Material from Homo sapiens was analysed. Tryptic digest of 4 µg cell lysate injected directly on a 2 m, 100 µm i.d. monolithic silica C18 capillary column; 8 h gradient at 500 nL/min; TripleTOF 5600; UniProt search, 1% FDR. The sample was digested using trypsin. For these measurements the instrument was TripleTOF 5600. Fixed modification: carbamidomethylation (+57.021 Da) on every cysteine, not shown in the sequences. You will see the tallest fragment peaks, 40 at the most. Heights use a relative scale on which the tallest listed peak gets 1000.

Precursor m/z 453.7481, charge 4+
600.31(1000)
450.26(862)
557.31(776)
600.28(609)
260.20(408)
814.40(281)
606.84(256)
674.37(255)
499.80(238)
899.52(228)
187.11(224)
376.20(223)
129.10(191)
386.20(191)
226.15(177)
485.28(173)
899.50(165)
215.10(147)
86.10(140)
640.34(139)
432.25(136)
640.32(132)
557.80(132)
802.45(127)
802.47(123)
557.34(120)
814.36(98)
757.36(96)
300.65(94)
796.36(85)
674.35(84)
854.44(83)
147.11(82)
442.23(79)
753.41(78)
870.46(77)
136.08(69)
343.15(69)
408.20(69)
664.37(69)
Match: AKGEVDVDVPKLEGDLK (99%)
Formula: C79H134N20O28; Precursor mass error: -2.4 ppm; Intensity explained: 68%; Bonds covered: 11 of 16; Source protein: Neuroblast differentiation-associated protein AHNAK (AHNAK, Q09666); Residues: 2400-2416; Species: Homo sapiens; Measured neutral mass: 1810.963 Da; Order taken from the database: A1-E4, L12-E13, G14-D15
Ion assignments: imm. L/I = 86.10, y1-H2O = 129.10, y1 = 147.11, int(VD) = 215.10, int(PK) = 226.15, y2 = 260.20, b6++ = 300.65, b4 = 386.20, y4 = 432.25, y8++ = 450.26, b5 = 485.28, y9++ = 499.80, y10++ = 557.31, b6 = 600.31, y11++ = 606.84, y12++ = 664.37, y6 = 674.37, y7 = 802.47, b8 = 814.40, y8 = 899.52